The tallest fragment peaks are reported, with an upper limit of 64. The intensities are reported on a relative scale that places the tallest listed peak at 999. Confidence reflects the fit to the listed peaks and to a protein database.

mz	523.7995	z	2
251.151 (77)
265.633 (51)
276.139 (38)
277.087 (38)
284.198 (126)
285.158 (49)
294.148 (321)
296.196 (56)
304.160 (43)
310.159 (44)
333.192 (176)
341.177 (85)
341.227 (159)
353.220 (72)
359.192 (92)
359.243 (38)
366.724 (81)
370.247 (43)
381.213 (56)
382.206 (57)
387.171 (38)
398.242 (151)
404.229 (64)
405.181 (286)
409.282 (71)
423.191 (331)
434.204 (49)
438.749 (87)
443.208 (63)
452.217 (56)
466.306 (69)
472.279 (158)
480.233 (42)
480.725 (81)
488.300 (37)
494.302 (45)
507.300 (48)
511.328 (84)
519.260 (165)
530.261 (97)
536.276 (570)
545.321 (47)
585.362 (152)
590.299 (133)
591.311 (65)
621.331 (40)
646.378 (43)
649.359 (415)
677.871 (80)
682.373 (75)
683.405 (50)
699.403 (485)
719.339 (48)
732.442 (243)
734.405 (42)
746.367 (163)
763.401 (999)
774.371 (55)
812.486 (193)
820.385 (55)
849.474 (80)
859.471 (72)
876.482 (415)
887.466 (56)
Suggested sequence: GLINLIEM(ox)K
Estimated confidence: 99%
Chemical formula: C46H83N11O14S
Precursor error: +0.3 ppm
Share of listed intensity explained: 65%
Bonds covered: 6 of 8
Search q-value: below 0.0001
Protein match: Elongation factor G 1 (fusA1, Q1D9P5)
Protein positions: 177-185
Observed mass: 1045.584 Da
Peak labels:
251.151 (77) (none)
265.633 (51) (none)
276.139 (38) (y2-H2O)
277.087 (38) (internal EM(ox))
284.198 (126) (b3)
285.158 (49) (none)
294.148 (321) (y2)
296.196 (56) (none)
304.160 (43) (none)
310.159 (44) (none)
333.192 (176) (none)
341.177 (85) (none)
341.227 (159) (none)
353.220 (72) (none)
359.192 (92) (y3-CH4SO)
359.243 (38) (none)
366.724 (81) (none)
370.247 (43) (a4)
381.213 (56) (b4-NH3)
382.206 (57) (y6++)
387.171 (38) (none)
398.242 (151) (b4)
404.229 (64) (none)
405.181 (286) (y3-H2O)
409.282 (71) (none)
423.191 (331) (y3)
434.204 (49) (none)
438.749 (87) (y7++)
443.208 (63) (none)
452.217 (56) (none)
466.306 (69) (none)
472.279 (158) (y4-CH4SO)
480.233 (42) (none)
480.725 (81) (none)
488.300 (37) (none)
494.302 (45) (b5-NH3)
507.300 (48) (none)
511.328 (84) (b5)
519.260 (165) (none)
530.261 (97) (none)
536.276 (570) (y4)
545.321 (47) (none)
585.362 (152) (y5-CH4SO)
590.299 (133) (none)
591.311 (65) (none)
621.331 (40) (none)
646.378 (43) (none)
649.359 (415) (y5)
677.871 (80) (none)
682.373 (75) (none)
683.405 (50) (none)
699.403 (485) (y6-CH4SO)
719.339 (48) (none)
732.442 (243) (none)
734.405 (42) (none)
746.367 (163) (y6-NH3)
763.401 (999) (y6)
774.371 (55) (none)
812.486 (193) (y7-CH4SO)
820.385 (55) (none)
849.474 (80) (none)
859.471 (72) (y7-NH3)
876.482 (415) (y7)
887.466 (56) (none)

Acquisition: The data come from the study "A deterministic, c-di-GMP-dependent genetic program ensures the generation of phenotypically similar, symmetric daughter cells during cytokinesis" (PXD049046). Sample source (organism): Myxococcus xanthus. Sample details: material: cells; treatment: biotin 100 µM and cephalexin 35 µg/ml; time: 4 h; medium: 1% CTT liquid medium; extract: streptavidin enrichment of biotinylated proteins, on-bead tryptic digest. The protease here was trypsin. The instrument was Orbitrap Exploris 480, and the fragmentation method was HCD.